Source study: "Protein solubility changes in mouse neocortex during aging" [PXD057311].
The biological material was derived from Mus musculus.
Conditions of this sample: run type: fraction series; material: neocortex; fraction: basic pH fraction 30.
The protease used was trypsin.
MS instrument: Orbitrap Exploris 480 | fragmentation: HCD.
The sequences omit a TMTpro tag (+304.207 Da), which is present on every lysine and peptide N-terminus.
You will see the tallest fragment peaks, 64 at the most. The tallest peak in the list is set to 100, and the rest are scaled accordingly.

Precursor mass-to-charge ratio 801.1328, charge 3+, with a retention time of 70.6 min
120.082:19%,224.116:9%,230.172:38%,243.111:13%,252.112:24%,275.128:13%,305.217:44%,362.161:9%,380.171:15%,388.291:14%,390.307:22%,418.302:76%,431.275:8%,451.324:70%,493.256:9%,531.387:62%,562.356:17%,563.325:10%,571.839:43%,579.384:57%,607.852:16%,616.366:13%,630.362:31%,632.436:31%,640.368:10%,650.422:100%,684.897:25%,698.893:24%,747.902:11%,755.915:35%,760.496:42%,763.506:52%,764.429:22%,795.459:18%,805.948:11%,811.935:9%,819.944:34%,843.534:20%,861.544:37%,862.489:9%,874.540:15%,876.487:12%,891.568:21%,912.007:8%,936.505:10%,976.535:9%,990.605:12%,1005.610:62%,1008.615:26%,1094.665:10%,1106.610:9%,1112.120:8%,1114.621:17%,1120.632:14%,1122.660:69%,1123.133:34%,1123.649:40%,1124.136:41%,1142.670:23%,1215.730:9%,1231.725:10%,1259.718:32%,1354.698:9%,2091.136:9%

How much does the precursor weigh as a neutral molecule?
(m/z − 1.00728) × 3 = 2400.377 Da.

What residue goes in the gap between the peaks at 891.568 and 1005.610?
The spacing of 114.042 matches asparagine (N), whose residue mass is 114.043.

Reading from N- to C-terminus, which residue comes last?
Lysine, K.

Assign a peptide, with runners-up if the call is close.
LITQTFNHHNQLAQK (confident, 99%)

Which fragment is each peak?
imm(F) at 120.082, NH-28 internal at 224.116, NQ internal at 243.111, NH internal at 252.112, HH internal at 275.128, cleaved tag at 305.217, HNQ internal at 380.171, a1 at 390.307, b1 at 418.302, y1 at 451.324, HNQL internal at 493.256, b2 at 531.387, y2-17 at 562.356, y7-17^2+ at 563.325, y7^2+ at 571.839, y2 at 579.384, b8^2+ at 630.362, b3 at 632.436, y8^2+ at 640.368, y3 at 650.422, b9^2+ at 698.893, b10^2+ at 755.915, b4 at 760.496, y4 at 763.506, precursor-17^3+ at 795.459, b11^2+ at 819.944, b5-18 at 843.534, b5 at 861.544, y5-17 at 874.540, b12^2+ at 876.487, y5 at 891.568, b13^2+ at 912.007, b6-18 at 990.605, y6 at 1005.610, b6 at 1008.615, a7 at 1094.665, b7 at 1122.660, y7 at 1142.670, a8 at 1231.725, b8 at 1259.718